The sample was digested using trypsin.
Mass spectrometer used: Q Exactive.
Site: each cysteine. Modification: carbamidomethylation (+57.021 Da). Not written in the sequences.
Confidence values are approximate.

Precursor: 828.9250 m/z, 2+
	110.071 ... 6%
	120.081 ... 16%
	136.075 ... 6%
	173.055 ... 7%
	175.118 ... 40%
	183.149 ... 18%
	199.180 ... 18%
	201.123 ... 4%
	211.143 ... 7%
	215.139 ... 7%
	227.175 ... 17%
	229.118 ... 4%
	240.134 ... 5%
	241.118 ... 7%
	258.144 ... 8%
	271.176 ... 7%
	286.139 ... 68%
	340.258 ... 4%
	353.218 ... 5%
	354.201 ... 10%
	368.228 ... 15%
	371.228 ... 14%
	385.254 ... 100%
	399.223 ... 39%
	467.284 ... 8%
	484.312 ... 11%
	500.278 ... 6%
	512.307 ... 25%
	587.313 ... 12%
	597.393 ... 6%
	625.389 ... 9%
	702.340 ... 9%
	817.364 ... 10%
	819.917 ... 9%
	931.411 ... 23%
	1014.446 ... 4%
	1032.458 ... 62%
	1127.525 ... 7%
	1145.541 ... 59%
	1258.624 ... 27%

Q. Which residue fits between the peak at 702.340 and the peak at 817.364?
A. Difference 115.024, in line with aspartate (D) (residue mass 115.027).

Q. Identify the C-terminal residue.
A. Arginine (R)

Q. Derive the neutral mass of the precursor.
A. 1655.835 Da, the result of (m/z minus 1.00728) times 2.

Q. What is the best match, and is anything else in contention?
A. GDLLLLTNDDSDPIR, very high, 99%

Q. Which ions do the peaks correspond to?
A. {"b2": 173.055, "y1": 175.118, "int. PI-CO": 183.149, "int. LL-CO": 199.180, "int. DL-CO": 201.123, "int. PI": 211.143, "int. LT": 215.139, "int. LL": 227.175, "int. DL": 229.118, "a3": 258.144, "y2-NH3": 271.176, "b3": 286.139, "int. LLL": 340.258, "y3-NH3": 368.228, "a4": 371.228, "y3": 385.254, "b4": 399.223, "a5": 484.312, "y4": 500.278, "b5": 512.307, "y5": 587.313, "a6": 597.393, "b6": 625.389, "y6": 702.340, "y7": 817.364, "p-H2O++": 819.917, "y8": 931.411, "y9-H2O": 1014.446, "y9": 1032.458, "y10-H2O": 1127.525, "y10": 1145.541, "y11": 1258.624}

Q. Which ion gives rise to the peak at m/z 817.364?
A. m/z 817.364 is assigned as y7, that is, the last 7 residues (DDSDPIR), charge 1+.